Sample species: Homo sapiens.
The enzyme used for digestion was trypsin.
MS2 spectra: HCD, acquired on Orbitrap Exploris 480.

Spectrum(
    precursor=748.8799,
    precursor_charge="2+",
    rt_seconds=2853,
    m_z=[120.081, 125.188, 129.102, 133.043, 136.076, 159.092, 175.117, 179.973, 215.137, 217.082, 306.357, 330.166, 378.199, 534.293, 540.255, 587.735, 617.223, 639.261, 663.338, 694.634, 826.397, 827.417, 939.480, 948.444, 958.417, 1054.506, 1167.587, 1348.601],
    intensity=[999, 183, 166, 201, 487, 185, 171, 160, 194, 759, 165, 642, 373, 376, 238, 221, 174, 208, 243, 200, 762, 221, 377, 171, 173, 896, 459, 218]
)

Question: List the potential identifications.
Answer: TDILDIYEGVGSSK
ID confidence: 0.99

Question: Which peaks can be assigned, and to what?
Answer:
- y4, 378.199
- y6 +GV, 534.293
- y7 +E, 663.338
- y8 +Y, 826.397
- y9 +I, 939.480
- y10 +D, 1054.506
- y11 +L, 1167.587
- b2 +TD, 217.082
- b3 +I, 330.166
- y1-H2O, 129.102
- imm. Y, 136.076

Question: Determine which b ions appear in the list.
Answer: b2 and b3.

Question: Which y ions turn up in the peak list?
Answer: y4, y6, y7, y8, y9, y10 and y11.

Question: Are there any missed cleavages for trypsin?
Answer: No missed sites.